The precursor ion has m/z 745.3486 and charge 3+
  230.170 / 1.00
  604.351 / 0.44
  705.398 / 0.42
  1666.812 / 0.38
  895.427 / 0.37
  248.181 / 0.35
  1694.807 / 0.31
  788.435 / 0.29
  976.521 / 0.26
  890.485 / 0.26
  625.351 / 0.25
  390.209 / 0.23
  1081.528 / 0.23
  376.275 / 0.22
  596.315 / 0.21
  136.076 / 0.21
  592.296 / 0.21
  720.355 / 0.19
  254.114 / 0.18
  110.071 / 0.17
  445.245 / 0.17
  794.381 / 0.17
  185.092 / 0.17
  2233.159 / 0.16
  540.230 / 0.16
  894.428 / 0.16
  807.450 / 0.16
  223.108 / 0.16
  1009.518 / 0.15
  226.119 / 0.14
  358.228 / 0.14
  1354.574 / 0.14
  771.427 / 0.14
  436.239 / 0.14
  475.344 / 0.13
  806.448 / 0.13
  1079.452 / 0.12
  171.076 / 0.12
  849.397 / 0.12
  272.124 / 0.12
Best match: (tmt)-SMGSQEDDSGNK(tmt)PSSYS
Posterior probability: 0.90
PTMs: a TMT 6/10/11-plex tag on the N-terminus and a TMT 6/10/11-plex tag on K12
Theoretical neutral mass: 2233.0211 Da
Mass error: +1.3 ppm
Share of listed intensity explained: 30%
Bonds covered: 5 of 16
Protein: COP9 signalosome complex subunit 3 (COPS3, Q9UNS2)
Location: 407-423
Taxon: Homo sapiens
Precursor neutral mass: 2233.024 Da
Marked peaks:
ion	m/z
Imm-Y	136.076
tag ion	230.170
y5	540.230
b4	592.296
b5	720.355
b6	849.397
b8	1079.452
a12	1666.812
b12	1694.807

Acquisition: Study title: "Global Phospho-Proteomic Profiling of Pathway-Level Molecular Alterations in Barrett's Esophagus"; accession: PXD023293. In terms of species, the sample is from Homo sapiens. Conditions of this sample: material: esophageal biopsy; multiplexed: Barrett's esophagus, paired adjacent normal and non-Barrett's control biopsies. Enzyme: trypsin. Instrument = Q Exactive HF-X. Fragment peaks have been charge-reduced to 1+ wherever their charge could be determined.